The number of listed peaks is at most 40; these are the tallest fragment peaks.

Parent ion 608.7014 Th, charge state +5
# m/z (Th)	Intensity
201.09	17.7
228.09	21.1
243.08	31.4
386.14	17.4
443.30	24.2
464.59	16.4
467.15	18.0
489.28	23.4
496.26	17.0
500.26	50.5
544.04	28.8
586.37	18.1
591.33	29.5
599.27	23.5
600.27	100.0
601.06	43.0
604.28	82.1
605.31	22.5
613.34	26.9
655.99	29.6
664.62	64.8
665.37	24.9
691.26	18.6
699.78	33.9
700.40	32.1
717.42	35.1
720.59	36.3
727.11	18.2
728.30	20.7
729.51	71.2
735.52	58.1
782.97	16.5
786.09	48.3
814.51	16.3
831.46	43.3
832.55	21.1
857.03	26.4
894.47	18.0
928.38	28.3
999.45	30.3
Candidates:
1) KQVEQEKSELQAALEEAEASLEHEEGK [0.90]
Mods: none | Monoisotopic mass: 3038.4680 Da | Error: +0.9 ppm | Protein match: Myosin-1 (MYH1, P12882) | Taxon: Homo sapiens | Measured neutral mass: 3038.471 Da | Order taken from the database: K1-E4, E6-E9, L10-Q11, E15-E18, S20-L21, H23-K27
Annotation: 599.27: y5, 728.30: y6, 928.38: y8, 999.45: y9, 500.26: y9^2, 729.51: y13^2, 786.09: y14^2, 243.08: b4^2, 613.34: b5, 544.04: b9^2, 664.62: b11^2, 699.78: b12^2, 735.52: b13^2, 814.51: b22^3, 467.15: b4-18, 782.97: b14-18^2, 600.27: b10^2 or y11^2

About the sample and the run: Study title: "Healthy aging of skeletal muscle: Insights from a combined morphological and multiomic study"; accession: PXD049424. The sample under study is from Homo sapiens. Recorded for this sample: material: skeletal muscle biopsy; clinical group: healthy (no neuromuscular disorder); extract: whole tissue protein lysate, tryptic digest. Enzyme used for proteolysis: trypsin. MS instrument: Orbitrap Fusion Lumos | fragmentation: HCD. Fragment tolerance: 0.5 m/z.